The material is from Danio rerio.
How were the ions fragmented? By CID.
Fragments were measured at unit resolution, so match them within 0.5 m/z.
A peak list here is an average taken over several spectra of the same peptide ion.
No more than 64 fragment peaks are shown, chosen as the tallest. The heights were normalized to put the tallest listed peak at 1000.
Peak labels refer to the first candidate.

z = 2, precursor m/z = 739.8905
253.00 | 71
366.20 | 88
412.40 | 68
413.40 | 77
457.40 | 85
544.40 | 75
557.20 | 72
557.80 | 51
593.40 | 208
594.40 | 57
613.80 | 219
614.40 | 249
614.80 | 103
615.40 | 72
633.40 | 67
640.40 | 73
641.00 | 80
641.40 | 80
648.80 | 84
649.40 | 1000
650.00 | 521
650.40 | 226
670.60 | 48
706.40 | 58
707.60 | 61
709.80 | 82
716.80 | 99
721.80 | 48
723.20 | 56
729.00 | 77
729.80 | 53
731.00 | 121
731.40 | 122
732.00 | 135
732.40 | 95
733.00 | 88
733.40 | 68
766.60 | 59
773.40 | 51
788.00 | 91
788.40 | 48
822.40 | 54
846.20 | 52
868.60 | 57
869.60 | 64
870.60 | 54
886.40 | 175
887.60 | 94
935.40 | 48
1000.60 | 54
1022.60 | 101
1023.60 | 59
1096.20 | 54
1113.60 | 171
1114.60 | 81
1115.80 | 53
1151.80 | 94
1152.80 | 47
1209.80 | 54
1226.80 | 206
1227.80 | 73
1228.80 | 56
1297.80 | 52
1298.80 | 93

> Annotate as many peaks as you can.
y2 +AY (253.00), y3 +L (366.20), y6 +GGL (593.40), y7 +I (706.40), y10 +SND (1022.60), y11 +E (1151.80), b4 (457.40), b5 +S (544.40), b7 +ND (773.40), b8 +I (886.40), b10 +GG (1000.60), b11 +L (1113.60), b12 +L (1226.80), b13 +A (1297.80), b6-18 (640.40), b6-17 (641.40), b8-18 (868.60), b8-17 (869.60), b12-17 (1209.80), parent-18(2+) (731.00), y6 13C (594.40), b8 13C (887.60), y10 13C (1023.60), b11 13C (1114.60), y11 13C (1152.80), b12 13C (1227.80)

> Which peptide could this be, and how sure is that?
TILESNDIGGLLAY
Certainty: 0.99

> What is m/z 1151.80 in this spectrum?
The ion at m/z 1151.80 is y11, corresponding to the last 11 residues (ESNDIGGLLAY), charge 1+.

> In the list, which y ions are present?
y2, y3, y6, y7, y10 and y11.

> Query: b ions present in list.
b4, b5, b7, b8, b10, b11, b12 and b13.